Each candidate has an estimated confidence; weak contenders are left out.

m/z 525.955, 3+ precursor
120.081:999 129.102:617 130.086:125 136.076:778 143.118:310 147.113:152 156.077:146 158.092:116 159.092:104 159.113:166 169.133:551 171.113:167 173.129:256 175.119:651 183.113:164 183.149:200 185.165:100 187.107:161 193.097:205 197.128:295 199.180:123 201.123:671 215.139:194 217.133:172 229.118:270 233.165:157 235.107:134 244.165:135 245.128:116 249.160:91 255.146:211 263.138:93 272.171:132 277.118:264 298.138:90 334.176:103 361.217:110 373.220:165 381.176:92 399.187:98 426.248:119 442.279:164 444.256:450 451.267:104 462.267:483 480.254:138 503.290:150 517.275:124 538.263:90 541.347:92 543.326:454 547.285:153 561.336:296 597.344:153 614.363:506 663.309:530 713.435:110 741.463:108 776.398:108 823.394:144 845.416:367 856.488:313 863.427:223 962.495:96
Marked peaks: 175.12 -> y1 +R, 272.17 -> y2 +P, 373.22 -> y3 +T, 444.26 -> y4 +A, 543.33 -> y5 +V, 614.36 -> y6 +A, 713.44 -> y7 +V, 663.31 -> b5, 776.40 -> b6 +I, 863.43 -> b7 +S, 962.50 -> b8 +V, 517.28 -> b9(2+) +A, 158.09 -> y1-NH3, 255.15 -> y2-NH3, 426.25 -> y4-H2O, 597.34 -> y6-NH3, 845.42 -> b7-H2O, 136.08 -> imm(Y)
Top candidate: RDYIDISVAVATPR
Reliability: almost certain, 99%
Other candidates: none in contention
Modifications: none; Molecular formula: C69H114N20O22; Theoretical neutral mass: 1574.8417 Da; Protein match: Dihydrolipoyllysine-residue succinyltransferase component of 2-oxoglutarate dehydrogenase complex, mitochondrial (Dlst, Q9D2G2); Residues: 313-326; Species: Mus musculus; Neutral mass: 1574.843 Da

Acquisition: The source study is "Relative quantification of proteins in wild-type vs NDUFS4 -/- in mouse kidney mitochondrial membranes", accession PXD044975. In terms of species, the sample is from Mus musculus. The study examines how loss of complex I subunit NDUFS4, in a mouse model of Leigh syndrome, affects complex I structure, assembly and function. This dataset gives label-free relative quantification of proteins in kidney mitochondrial membranes from wild-type and ndufs4 knockout littermates, with repeated injections of one sample per genotype. Experimental condition: material: kidney mitochondrial membranes; genotype: Ndufs4 knockout (-/-); health: Leigh syndrome model; time: age 4-5 weeks. Digestion enzyme: trypsin. Setup: Q Exactive HF, HCD.